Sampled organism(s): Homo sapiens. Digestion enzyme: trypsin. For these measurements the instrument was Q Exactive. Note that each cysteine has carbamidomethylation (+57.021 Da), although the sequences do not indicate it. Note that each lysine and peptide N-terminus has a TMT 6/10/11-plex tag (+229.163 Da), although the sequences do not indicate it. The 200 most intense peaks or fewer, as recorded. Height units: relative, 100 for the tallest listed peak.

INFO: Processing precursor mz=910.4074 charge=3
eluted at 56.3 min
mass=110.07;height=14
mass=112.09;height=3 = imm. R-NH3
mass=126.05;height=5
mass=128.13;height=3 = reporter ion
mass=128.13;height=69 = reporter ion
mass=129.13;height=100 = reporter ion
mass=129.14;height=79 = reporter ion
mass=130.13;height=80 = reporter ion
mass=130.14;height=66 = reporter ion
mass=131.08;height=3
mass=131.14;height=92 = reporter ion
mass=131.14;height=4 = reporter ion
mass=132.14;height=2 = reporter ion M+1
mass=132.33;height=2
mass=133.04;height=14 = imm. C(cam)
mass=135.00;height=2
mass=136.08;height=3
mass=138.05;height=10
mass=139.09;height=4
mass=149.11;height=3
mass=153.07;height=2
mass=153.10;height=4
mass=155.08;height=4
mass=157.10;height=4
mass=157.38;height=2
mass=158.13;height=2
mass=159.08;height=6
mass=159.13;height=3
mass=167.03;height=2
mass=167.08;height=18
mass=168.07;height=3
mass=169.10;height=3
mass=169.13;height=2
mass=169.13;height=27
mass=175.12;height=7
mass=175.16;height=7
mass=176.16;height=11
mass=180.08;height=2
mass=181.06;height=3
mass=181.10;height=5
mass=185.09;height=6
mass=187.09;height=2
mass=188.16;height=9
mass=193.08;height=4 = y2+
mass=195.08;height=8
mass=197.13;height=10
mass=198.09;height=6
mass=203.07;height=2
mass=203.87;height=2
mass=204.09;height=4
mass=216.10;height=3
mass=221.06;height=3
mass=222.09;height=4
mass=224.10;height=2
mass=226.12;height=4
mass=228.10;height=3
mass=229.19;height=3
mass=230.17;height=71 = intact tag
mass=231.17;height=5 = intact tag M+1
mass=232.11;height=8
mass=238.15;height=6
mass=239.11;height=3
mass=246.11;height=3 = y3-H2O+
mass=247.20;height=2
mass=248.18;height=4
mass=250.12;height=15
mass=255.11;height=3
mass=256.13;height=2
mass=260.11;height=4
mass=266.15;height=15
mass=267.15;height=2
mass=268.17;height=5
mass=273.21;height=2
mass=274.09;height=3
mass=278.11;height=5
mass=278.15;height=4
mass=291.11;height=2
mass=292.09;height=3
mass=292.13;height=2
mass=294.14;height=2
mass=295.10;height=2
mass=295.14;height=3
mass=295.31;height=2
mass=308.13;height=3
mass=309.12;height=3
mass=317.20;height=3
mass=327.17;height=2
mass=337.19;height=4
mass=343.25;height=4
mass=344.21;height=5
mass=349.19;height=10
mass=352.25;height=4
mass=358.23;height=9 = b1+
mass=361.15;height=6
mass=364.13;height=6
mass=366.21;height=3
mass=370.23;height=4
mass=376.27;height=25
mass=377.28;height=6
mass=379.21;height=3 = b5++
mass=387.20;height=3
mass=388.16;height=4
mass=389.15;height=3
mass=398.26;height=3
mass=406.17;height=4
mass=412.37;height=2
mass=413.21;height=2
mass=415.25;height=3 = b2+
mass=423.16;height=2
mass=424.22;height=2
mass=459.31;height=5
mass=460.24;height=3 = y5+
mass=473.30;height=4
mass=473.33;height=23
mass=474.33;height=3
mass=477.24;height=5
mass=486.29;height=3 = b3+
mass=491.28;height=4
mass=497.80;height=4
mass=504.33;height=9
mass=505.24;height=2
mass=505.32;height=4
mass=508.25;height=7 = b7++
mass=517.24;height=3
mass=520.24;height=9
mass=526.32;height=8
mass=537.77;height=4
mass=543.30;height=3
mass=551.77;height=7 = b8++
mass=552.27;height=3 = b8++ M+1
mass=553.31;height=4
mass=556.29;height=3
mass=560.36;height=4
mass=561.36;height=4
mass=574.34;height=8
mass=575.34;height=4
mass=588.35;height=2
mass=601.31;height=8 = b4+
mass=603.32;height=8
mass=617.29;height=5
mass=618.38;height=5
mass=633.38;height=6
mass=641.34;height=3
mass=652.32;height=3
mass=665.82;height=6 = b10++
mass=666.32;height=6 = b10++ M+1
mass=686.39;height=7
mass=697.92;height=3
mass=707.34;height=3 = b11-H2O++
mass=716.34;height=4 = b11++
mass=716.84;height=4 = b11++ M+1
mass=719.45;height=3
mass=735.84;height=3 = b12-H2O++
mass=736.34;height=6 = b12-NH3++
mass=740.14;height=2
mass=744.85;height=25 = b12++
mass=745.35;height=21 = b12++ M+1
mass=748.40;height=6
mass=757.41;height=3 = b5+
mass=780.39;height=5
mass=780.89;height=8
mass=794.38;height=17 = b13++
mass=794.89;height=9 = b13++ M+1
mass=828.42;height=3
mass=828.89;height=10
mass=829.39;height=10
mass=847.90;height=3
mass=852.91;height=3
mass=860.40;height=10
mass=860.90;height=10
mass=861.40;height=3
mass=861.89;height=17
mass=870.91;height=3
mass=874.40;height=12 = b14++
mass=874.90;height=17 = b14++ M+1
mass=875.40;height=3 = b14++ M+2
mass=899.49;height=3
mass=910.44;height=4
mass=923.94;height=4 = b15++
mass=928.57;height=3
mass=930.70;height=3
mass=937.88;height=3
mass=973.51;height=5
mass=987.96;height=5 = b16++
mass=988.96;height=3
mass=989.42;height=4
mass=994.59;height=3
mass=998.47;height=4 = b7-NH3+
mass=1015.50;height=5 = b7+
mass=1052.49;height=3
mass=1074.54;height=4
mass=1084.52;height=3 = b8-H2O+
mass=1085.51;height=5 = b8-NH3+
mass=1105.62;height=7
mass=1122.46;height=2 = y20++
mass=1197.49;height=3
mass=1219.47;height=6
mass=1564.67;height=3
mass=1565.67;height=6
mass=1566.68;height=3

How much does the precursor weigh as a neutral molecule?
2728.200 Da, calculated as (m/z − 1.00728) × 3.

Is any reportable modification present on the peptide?
Yes, it is modified: phosphorylation on S18.

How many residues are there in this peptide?
A total of 23 residues.

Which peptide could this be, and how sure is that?
QGADREESPMTGVCVQQS(+79.97)PVASS, probability 95%

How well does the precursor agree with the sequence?
Calc. m/z 910.4085, error -1.2 ppm.

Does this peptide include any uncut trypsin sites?
Count: 1. Location: after R5.

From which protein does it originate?
Dual specificity tyrosine-phosphorylation-regulated kinase 1A (DYRK1A, Q13627), residues 741 to 763.

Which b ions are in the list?
b1, b2, b3, b4, b5, b7, b8, b10, b11, b12, b13, b14, b15 and b16.